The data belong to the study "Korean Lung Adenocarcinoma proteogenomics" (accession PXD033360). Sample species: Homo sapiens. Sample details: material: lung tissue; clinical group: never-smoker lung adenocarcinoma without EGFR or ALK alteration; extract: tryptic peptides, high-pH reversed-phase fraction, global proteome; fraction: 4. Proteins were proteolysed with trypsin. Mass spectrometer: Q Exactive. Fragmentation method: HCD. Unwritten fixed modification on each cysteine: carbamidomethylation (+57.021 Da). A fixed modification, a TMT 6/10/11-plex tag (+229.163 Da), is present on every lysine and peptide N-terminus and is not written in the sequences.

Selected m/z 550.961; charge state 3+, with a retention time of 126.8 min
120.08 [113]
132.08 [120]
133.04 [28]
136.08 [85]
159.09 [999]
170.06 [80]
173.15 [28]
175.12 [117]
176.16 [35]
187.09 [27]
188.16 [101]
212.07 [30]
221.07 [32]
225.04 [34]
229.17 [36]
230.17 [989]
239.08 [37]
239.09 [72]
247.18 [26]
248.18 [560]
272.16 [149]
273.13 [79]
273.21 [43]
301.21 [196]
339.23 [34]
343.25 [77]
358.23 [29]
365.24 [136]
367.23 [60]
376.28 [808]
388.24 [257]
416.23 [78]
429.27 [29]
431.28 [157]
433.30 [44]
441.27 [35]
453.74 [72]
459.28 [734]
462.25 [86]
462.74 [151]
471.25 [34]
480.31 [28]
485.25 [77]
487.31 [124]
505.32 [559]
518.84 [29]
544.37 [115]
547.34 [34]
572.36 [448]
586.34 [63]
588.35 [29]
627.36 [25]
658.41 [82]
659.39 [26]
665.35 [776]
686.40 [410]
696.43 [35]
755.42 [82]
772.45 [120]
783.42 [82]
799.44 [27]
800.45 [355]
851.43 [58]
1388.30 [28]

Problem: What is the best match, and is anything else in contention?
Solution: ASALNNWCEK
Confidence: 99%

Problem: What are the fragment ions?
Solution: 133.04 = Imm-C(cam) | 159.09 = Imm-W | 230.17 = cleaved tag | 272.16 = int. SAL | 273.21 = a1 | 301.21 = b1 | 376.28 = y1 | 388.24 = b2 | 431.28 = a3 | 441.27 = b3-H2O | 459.28 = b3 | 487.31 = y2-H2O | 505.32 = y2 | 544.37 = a4 | 572.36 = b4 | 658.41 = a5 | 665.35 = y3 | 686.40 = b5 | 772.45 = a6 | 783.42 = b6-NH3 | 800.45 = b6 | 851.43 = y4